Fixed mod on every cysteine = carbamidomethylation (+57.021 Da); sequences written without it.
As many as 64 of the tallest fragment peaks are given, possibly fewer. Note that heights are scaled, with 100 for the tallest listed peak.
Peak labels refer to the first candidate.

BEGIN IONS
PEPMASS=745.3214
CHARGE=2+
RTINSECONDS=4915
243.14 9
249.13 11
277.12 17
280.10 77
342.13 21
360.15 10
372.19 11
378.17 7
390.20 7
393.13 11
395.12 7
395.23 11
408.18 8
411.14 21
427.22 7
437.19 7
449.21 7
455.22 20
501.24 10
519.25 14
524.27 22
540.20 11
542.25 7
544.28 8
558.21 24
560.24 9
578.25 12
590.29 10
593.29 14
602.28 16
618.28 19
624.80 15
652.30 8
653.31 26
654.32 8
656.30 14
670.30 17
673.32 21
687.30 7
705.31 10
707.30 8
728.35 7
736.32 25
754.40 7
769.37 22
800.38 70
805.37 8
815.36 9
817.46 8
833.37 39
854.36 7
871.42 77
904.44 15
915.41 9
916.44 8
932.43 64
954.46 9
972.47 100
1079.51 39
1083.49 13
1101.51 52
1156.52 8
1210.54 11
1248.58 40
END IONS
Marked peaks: 280.10 y2 +TC | 411.14 y3 +M | 558.21 y4 +F | 618.28 b5 | 705.31 b6 +S | 833.37 b7 +Q | 932.43 b8 +V | 1079.51 b9 +F | 1210.54 b10 +M | 393.13 y3-H2O | 540.20 y4-H2O | 854.36 y7-H2O | 687.30 b6-H2O | 815.36 b7-H2O | 915.41 b8-NH3 | 805.37 a7 | 904.44 a8 | 736.32 parent-H2O²⁺ | 455.22 int PEDL | 542.25 int PEDLS | 670.30 int PEDLSQ
Putative peptide: YPEDLSQVFMTC, probability 0.98
Elemental formula: C65H96N14O22S2
Theoretical neutral mass: 1488.6265 Da
Backbone bonds with an ion: 6 of 11
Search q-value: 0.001
Precursor neutral mass: 1488.628 Da
Cleavage: one end was not made by the enzyme
Stretches of unproven order: Y1-L5, T11-C12

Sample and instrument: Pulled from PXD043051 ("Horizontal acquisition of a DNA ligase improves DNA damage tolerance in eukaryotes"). Sample organism: Adineta vaga. Protease: trypsin. MS/MS acquired on timsTOF Pro.